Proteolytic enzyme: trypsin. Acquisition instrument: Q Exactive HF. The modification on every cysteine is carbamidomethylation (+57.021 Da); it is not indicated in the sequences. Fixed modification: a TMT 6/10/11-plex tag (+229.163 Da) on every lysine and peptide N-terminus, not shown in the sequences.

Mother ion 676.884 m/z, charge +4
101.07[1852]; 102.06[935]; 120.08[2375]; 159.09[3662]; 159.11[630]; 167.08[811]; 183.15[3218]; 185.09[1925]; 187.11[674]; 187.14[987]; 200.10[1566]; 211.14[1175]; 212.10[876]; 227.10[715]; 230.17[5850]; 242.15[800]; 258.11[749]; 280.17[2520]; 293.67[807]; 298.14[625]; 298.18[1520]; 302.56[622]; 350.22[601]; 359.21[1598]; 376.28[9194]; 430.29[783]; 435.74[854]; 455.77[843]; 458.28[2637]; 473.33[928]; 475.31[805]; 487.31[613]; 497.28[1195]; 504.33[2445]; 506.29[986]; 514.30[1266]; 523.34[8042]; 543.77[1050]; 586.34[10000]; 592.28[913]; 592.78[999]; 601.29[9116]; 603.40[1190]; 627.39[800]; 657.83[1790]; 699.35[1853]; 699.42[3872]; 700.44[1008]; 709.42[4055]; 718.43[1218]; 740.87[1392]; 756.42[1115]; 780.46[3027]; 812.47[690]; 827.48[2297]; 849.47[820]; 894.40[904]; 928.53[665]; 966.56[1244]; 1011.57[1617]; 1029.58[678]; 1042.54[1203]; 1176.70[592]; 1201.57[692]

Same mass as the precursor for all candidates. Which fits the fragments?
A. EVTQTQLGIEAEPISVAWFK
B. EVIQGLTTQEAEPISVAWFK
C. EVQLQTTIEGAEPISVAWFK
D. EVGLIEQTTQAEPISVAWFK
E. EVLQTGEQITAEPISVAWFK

Which one? C, EVQLQTTIEGAEPISVAWFK. Matched b and y ions per candidate: 9 for A, 9 for B, 13 for C, 8 for D and 9 for E.

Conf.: 0.99
Interpreted peaks: 101.07 (Imm-Q); 102.06 (Imm-E); 120.08 (Imm-F); 159.09 (Imm-W); 159.11 (internal SV-CO); 183.15 (internal PI-CO); 187.11 (internal SV); 211.14 (internal PI); 227.10 (internal EP); 230.17 (cleaved tag); 242.15 (internal QL); 258.11 (internal EGA); 280.17 (internal PIS-H2O); 298.14 (internal AEP); 298.18 (internal PIS); 359.21 (b(1)); 376.28 (y(1)); 430.29 (a(2)); 458.28 (b(2)); 523.34 (y(2)); 586.34 (b(3)); 699.42 (b(4)); 709.42 (y(3)); 780.46 (y(4)); 827.48 (b(5)); 928.53 (b(6)); 966.56 (y(6)); 1011.57 (b(7)-H2O); 1029.58 (b(7)); 1176.70 (y(8))